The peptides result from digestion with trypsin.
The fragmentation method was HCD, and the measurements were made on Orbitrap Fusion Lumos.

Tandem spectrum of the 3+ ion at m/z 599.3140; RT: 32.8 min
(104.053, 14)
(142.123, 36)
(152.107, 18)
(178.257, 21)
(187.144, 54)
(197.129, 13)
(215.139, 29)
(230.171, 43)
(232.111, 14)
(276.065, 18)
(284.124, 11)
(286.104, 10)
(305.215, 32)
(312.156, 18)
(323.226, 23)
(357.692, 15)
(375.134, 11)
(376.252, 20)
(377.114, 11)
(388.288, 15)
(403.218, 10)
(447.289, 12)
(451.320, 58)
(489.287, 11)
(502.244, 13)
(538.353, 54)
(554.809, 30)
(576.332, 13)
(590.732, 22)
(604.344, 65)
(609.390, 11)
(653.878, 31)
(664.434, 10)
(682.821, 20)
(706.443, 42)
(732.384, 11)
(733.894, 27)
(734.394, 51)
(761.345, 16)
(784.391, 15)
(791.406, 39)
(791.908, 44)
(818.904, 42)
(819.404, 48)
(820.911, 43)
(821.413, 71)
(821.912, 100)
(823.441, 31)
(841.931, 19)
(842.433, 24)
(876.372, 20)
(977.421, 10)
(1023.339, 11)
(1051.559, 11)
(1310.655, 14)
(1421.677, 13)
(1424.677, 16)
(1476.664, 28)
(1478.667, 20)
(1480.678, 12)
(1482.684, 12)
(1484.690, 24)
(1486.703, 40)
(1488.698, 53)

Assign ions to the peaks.
451.320: y1 +K[+304.2071]; 538.353: y2 +S; 609.390: y3 +A; 706.443: y4 +P; 489.287: y6++ +RD; 554.809: y7++ +M; 604.344: y8++ +V; 653.878: y9++ +V; 733.894: y10++ +C[+57.0215]; 791.406: y11++ +D; 841.931: y12++ +T; 215.139: b2 +LT; 197.129: b2-H2O; 312.156: b3-H2O; 187.144: a2; 284.124: int DPA; 375.134: int DC[+57.0215]V; 377.114: int TDC[+57.0215]; 502.244: int VMRD; 104.053: immonium M; 305.215: whole tag; 791.908: y11++ M+1; 842.433: y12++ M+1

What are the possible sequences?
LTDC[+57.0215]VVMRDPASK[+304.2071]
ID confidence: strong
Alternative assignments: none close

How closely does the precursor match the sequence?
-5.1 ppm, based on a calculated m/z of 599.3170.

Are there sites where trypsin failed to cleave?
No cut occurred after R8, so the count is 1.

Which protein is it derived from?
Heterogeneous nuclear ribonucleoproteins A2/B1 (Hnrnpa2b1, O88569), residues 47 to 59.

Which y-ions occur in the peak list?
y1, y2, y3, y4, y6, y7, y8, y9, y10, y11 and y12.